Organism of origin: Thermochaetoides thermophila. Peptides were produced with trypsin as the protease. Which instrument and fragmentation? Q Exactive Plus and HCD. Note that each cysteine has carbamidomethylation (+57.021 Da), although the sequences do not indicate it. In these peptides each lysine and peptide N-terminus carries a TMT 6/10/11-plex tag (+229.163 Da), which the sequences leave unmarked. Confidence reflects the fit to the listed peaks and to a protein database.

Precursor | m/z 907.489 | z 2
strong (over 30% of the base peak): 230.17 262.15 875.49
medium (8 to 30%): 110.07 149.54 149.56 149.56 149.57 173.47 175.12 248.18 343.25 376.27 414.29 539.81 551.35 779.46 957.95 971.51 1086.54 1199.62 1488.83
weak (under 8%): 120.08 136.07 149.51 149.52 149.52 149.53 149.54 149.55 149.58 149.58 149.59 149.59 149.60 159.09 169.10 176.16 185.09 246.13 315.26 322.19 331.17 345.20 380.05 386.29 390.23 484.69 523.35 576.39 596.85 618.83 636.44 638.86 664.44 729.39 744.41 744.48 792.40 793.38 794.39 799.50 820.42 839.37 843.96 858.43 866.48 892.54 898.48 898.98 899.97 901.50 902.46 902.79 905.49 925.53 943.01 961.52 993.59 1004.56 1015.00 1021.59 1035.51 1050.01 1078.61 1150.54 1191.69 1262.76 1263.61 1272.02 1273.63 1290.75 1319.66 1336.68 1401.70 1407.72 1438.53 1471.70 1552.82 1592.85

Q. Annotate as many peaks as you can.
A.
175.12,y1+
262.15,y2+
793.38,y7+
1035.51,y9+
1150.54,y10+
1263.61,y11+
1471.70,y13+
343.25,b1+
414.29,b2+
551.35,b3+
664.44,b4+
779.46,b5+
892.54,b6+
1021.59,b7+
1078.61,b8+
539.81,b8++
1191.69,b9+
1290.75,b10+
1552.82,b12+
729.39,y7-CH4SO+
858.43,y8-CH4SO+
971.51,y9-CH4SO+
1086.54,y10-CH4SO+
1199.62,y11-CH4SO+
1336.68,y12-CH4SO+
1407.72,y13-CH4SO+
1488.83,b12-CH4SO+
315.26,a1+
386.29,a2+
523.35,a3+
636.44,a4+
993.59,a7+
1262.76,a10+
875.49,precursor-CH4SO++
898.48,precursor-H2O++
322.19,internal-AHI
110.07,imm H
230.17,whole tag
898.98,precursor-H2O++ isotope

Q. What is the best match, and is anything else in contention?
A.
1. LAHIDLEGLVM[+15.9949]DSR (almost certain)

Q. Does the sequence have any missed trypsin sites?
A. There are none.